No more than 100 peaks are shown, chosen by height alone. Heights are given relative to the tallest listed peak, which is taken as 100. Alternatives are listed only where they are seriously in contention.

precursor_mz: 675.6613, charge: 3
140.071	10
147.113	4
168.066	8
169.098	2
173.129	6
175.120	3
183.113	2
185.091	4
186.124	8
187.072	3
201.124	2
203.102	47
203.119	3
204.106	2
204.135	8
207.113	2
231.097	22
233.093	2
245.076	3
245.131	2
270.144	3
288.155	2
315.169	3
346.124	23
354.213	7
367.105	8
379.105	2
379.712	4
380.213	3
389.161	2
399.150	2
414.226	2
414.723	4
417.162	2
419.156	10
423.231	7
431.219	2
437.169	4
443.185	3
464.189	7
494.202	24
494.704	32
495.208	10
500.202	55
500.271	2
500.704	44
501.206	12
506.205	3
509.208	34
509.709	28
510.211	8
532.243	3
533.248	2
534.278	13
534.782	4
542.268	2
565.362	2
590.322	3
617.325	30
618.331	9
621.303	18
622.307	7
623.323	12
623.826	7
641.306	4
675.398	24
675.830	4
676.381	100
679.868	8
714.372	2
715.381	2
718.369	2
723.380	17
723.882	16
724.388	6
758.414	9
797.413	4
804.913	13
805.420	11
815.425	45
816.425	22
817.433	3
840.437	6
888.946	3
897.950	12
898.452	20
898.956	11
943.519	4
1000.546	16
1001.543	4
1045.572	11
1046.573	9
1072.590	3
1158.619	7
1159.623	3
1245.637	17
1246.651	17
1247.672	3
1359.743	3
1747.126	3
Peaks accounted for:
y1	147.113
y2	204.135
y6	617.325
y7	718.369
y8	815.425
y9	943.519
y10	1000.546
y12	1158.619
y13	1245.637
y13²⁺	623.323
y14²⁺	679.868
y15²⁺	723.380
y16²⁺	804.913
y17²⁺	840.437
y18²⁺	897.950
b2	231.097
b3	346.124
b4	417.162
y2-H2O	186.124
y3-NH3	315.169
y8-H2O	797.413
y15-H2O²⁺	714.372
y18-H2O²⁺	888.946
b4-H2O	399.150
a2	203.102
int(SI-CO)	173.129
int(SI-H2O)	183.113
int(PS)	185.091
int(DA)	187.072
int(SI)	201.124
int(ED)	245.076
int(SIS-H2O)	270.144
int(SIS)	288.155
int(AGKP)	354.213
int(DAYS)	437.169
a2 13C	204.106
y6 13C	618.331
y13²⁺ 13C	623.826
y15²⁺ 13C	723.882
y15²⁺ 13C2	724.388
y16²⁺ 13C	805.420
y8 13C	816.425
y8 13C2	817.433
y18²⁺ 13C	898.452
y18²⁺ 13C2	898.956
y10 13C	1001.543
y12 13C	1159.623
y13 13C	1246.651
Likeliest peptide: TEDAYSISSAGKPTPSTQGK
Estimated probability: 99%
Competing matches: none
Mods: none
Mass error: -3.8 ppm
Share of listed intensity explained: 46%
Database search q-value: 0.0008
Protein: Coiled coil domain containing 88A (Ccdc88a, A0ABK0LW68)
Residues: 1763-1782
Precursor neutral mass: 2023.962 Da

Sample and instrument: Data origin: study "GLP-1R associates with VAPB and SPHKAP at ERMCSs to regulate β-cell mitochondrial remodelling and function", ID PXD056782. Derived from Rattus norvegicus. Enzymatic digestion was performed using trypsin. Precursors were fragmented using HCD; instrument: Q Exactive.